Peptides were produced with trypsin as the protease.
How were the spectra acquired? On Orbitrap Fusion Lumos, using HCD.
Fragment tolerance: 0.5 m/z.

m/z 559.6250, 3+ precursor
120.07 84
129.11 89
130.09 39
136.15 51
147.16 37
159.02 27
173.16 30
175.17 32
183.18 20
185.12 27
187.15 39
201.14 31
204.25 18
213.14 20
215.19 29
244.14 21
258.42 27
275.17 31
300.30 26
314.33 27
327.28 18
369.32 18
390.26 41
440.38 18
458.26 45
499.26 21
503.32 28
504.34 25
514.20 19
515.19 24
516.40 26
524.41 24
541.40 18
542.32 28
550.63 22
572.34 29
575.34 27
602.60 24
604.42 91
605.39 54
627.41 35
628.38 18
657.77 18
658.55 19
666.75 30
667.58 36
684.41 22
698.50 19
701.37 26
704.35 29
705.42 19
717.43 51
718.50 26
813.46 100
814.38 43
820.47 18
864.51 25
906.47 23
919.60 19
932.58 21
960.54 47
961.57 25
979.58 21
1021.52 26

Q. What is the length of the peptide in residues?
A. 15 residues long.

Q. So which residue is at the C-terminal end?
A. Lysine, K.

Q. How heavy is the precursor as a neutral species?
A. In daltons, 1675.853, from (m/z − 1.00728) × 3.

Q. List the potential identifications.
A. IRDNQADFITLDAGK - confident

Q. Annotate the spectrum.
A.
ion	m/z
y1	147.16
y2	204.25
y3	275.17
y4	390.26
y5	503.32
y6	604.42
y7	717.43
y8	864.51
y9	979.58
y13^2	704.35
b4	499.26
b5	627.41
b5^2	314.33
b6	698.50
b7	813.46
b8	960.54
y1-H2O	129.11
imm(F)	120.07
b5 iso1	628.38
y7 iso1	718.50
b7 iso1	814.38
b8 iso1	961.57

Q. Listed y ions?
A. y1, y2, y3, y4, y5, y6, y7, y8, y9 and y13.

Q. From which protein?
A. Transferrin-like domain-containing protein (A0A913YRB0), residues 72 to 86.

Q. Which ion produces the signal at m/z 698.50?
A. That's b6 at m/z 698.50, in other words the first 6 residues (IRDNQA), charge 1+.